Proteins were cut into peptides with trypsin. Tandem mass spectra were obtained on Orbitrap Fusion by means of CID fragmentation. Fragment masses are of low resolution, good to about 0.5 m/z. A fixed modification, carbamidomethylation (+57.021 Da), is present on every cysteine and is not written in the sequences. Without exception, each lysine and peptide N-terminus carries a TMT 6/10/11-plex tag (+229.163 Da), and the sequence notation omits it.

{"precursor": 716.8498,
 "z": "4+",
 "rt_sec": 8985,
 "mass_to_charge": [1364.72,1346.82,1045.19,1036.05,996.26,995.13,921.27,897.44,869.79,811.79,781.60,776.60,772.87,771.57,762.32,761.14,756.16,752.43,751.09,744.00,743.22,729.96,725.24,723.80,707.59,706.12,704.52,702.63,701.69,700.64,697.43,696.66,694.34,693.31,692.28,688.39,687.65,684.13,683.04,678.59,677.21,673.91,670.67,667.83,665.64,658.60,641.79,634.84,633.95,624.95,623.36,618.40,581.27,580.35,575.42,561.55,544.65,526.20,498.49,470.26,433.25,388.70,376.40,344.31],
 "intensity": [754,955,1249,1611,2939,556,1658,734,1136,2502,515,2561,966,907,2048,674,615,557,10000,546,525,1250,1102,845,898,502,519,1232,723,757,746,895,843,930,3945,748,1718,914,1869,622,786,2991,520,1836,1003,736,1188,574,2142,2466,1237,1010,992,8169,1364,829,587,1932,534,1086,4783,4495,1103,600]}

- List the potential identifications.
  EDSPLGS[Phospho]PGSQPGTPDEQPVFGK
Reliability: 85%
Runners-up: EDS[Phospho]PLGSPGSQPGTPDEQPVFGK [10%]

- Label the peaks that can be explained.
  376.40 [y1], 388.70 [y5^2], 433.25 [y2], 580.35 [y3], 581.27 [y3 isotope], 623.36 [y9^2], 633.95 [b11-H3PO4^2], 673.91 [b11-H2O^2 or y10^2], 683.04 [b11^2], 692.28 [prec-H3PO4^4], 702.63 [y11^2], 751.09 [y12^2], 771.57 [b5], 776.60 [y5], 897.44 [b7-H3PO4], 996.26 [b18-H3PO4^2], 1036.05 [b18-H2O^2], 1045.19 [b18^2], 1346.82 [y10], 1364.72 [b11]

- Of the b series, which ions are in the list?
  b5, b11 and b18.

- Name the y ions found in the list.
  y1, y2, y3, y5, y9, y10, y11 and y12.

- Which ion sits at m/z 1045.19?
  m/z 1045.19 is due to b18^2, that is, the first 18 residues (EDSPLGSPGSQPGTPDEQ), charge 2+.

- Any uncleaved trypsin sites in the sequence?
  Missed cleavages: none.